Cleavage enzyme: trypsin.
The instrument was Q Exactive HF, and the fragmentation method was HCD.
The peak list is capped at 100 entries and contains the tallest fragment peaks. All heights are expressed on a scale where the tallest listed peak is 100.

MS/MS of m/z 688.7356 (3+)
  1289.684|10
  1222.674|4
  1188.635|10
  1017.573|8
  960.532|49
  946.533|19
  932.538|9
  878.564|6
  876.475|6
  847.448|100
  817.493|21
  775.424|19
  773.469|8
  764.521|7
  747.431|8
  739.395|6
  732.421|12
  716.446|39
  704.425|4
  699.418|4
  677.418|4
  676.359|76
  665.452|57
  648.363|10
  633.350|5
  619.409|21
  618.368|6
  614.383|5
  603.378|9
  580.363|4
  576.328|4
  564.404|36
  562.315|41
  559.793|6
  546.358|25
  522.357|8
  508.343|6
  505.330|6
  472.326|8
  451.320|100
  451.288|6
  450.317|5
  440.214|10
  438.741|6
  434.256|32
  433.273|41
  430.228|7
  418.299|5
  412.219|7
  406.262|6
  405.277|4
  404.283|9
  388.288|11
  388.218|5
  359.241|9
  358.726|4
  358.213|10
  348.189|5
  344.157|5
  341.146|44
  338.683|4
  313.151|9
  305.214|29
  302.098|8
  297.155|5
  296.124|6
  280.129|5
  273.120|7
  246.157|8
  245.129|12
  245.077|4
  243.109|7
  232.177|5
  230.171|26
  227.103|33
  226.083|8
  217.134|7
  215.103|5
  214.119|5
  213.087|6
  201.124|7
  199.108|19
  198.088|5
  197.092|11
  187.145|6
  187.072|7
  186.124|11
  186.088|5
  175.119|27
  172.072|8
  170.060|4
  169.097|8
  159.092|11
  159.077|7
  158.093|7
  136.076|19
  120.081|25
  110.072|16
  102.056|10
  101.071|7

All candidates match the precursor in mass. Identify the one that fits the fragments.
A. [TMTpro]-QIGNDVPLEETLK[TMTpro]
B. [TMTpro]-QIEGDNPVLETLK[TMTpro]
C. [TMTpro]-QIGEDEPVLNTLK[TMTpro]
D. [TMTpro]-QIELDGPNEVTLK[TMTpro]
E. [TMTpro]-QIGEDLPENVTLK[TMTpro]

E - [TMTpro]-QIGEDLPENVTLK[TMTpro].

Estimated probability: 99%
Ion assignments: 101.07 Imm-Q | 102.06 Imm-E | 302.10 GED internal | 305.21 cleaved tag | 341.15 PEN internal | 405.28 a1 | 433.27 b1 | 440.21 PENV internal | 451.32 y1 | 546.36 b2 | 564.40 y2 | 603.38 b3 | 665.45 y3 | 704.43 a4 | 732.42 b4 | 764.52 y4 | 847.45 b5 | 878.56 y5 | 932.54 a6 | 960.53 b6
Probable second peptide in the scan: [TMTpro]-EQNVTGNAETPFLLAR/3 at m/z 688.71, with 175.12 y1 | 246.16 y2 | 359.24 y3 | 472.33 y4 | 562.32 b2 | 676.36 b3 | 716.45 y6 | 775.42 b4 | 817.49 y7 | 876.48 b5 | 946.53 y8 | 1017.57 y9 | 1188.64 y11 | 1289.68 y12